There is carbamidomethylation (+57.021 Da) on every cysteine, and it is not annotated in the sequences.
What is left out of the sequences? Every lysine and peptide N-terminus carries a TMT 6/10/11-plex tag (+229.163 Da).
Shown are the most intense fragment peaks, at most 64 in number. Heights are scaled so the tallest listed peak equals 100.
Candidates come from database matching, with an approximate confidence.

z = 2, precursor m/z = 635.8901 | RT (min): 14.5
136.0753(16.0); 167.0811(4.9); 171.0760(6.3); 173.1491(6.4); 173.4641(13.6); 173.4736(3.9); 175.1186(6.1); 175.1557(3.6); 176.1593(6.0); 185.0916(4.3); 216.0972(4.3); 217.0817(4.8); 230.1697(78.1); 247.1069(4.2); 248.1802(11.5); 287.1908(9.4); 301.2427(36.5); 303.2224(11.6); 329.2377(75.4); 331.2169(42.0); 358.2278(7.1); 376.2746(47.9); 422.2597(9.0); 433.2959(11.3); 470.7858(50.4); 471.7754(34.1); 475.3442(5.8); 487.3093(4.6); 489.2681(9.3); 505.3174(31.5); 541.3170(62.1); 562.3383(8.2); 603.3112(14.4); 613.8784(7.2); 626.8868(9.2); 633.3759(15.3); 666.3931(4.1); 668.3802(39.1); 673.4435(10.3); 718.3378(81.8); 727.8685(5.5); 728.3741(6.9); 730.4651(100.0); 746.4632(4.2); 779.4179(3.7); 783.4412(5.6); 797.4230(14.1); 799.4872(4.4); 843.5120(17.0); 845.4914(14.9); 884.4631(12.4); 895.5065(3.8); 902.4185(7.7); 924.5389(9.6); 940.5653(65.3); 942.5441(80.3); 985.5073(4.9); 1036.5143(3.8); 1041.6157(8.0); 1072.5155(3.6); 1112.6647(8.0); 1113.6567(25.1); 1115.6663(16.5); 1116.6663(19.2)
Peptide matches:
* TPPIAEGK [0.99]
Modified residues: only the fixed ones | Intensity explained: 30% | Bond coverage: 7 of 7 | Source protein: MINDY deubiquitinase domain-containing protein (CTHT_0001620, G0RZ41) | Position in protein: 406-413 | Observed mass: 1269.766 Da | Stretches of unproven order: none
Explained peaks:
whole tag: 230.17
a1: 303.22
b1: 331.22
y1: 376.27
y6(2+): 422.26
y2: 433.30
y7(2+): 470.79
y3: 562.34
prec-18(2+): 626.89
y4: 633.38
y5: 746.46
y6: 843.51
b7: 895.51
y7: 940.57

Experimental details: The sample was sourced from Thermochaetoides thermophila. Sample conditions: strain: CGMCC 3.17990; material: mycelium; medium: CCM medium; time: 3 days growth; temperature: 30, 50 and 55 °C mixed in one TMT set; fraction: 3. The proteins underwent trypsin digestion. Acquisition details: instrument Q Exactive Plus, fragmentation HCD.